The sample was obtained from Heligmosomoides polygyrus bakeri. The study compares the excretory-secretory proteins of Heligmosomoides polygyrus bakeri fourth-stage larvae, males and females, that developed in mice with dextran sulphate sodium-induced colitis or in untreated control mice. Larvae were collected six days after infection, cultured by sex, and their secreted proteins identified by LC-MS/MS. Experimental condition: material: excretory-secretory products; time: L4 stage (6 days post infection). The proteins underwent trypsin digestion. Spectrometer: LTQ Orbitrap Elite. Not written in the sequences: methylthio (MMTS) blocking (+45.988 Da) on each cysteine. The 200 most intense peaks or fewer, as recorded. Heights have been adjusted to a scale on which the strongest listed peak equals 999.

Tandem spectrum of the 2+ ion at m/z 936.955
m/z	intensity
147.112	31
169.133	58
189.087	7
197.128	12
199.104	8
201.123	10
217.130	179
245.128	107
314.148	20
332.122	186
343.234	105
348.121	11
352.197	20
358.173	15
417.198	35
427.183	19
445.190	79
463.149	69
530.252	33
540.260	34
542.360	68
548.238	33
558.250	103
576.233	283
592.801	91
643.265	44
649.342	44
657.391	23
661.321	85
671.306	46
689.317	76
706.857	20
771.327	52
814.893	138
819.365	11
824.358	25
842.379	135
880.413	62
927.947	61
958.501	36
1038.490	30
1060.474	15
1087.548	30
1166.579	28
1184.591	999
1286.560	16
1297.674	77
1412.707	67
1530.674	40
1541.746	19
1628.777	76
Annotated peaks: 147.112 y1 +K, 343.234 y3 +PV, 542.360 y5 +KA, 657.391 y6 +D, 958.501 y8 +DW, 1087.548 y9 +E, 1184.591 y10 +P, 592.801 y10^2, 1297.674 y11 +I, 649.342 y11^2, 1412.707 y12 +D, 706.857 y12^2, 1541.746 y13 +E, 1628.777 y14 +S, 814.893 y14^2, 880.413 y15^2 +M, 245.128 b2 +LM, 576.233 b5 +SED, 689.317 b6 +I, 1530.674 b13, 1166.579 y10-H2O, 671.306 b6-H2O, 548.238 a5, 661.321 a6, 927.947 p-H2O^2, 169.133 internal-PV-CO, 197.128 internal-PV, 348.121 internal-MSE, 445.190 internal-SEDI, 463.149 internal-MSED, 771.327 internal-PEDWDK
Shortlist:
1) LMSEDIPEDWDKAPVK 99%
Elemental formula: C83H129N19O28S
Protein: protein disulfide-isomerase (HPBE_LOCUS6202, A0A183FHF8)
Organism: Heligmosomoides polygyrus
Precursor neutral mass: 1871.895 Da
Cleavage: one end was not made by the enzyme
Residues whose order the peaks leave open: D9-W10, K12-A13, P14-V15